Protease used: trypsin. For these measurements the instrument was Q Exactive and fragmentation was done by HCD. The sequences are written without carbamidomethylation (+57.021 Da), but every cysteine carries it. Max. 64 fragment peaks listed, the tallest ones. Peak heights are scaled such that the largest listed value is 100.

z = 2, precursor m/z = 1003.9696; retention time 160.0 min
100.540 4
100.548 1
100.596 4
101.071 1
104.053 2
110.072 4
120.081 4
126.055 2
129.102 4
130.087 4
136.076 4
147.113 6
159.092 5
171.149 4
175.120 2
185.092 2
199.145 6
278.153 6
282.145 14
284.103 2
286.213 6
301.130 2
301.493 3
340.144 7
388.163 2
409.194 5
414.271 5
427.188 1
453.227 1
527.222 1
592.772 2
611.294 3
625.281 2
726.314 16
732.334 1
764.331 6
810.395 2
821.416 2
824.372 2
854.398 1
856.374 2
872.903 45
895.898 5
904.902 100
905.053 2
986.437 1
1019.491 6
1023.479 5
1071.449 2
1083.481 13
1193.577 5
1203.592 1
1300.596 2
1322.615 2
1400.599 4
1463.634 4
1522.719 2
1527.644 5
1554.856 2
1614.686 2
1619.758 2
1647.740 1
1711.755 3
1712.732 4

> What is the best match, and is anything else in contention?
1. VVPPSPMTDPTM(ox)LTDMMK (prob. 0.98)

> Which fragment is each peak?
104.053 (Imm-M), 129.102 (y1-H2O), 130.087 (y1-NH3), 147.113 (y1), 171.149 (a2), 185.092 (int(PS)), 199.145 (b2), 278.153 (y2), 282.145 (int(PPS)), 409.194 (y3), 732.334 (y13-CH4SO++), 764.331 (y13++), 824.372 (y15-CH4SO++), 856.374 (y15++), 872.903 (y16-CH4SO++), 895.898 (y16-H2O++), 904.902 (y16++), 986.437 (y8), 1019.491 (y9-CH4SO), 1083.481 (y9), 1527.644 (y13), 1614.686 (y14), 1647.740 (y15-CH4SO), 1711.755 (y15)

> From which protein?
ER membrane protein complex subunit 3 (EMC3, Q9P0I2, Homo sapiens), residues 95 to 112; the same sequence is also encoded elsewhere (other genes: 5).

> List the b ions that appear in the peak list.
b2.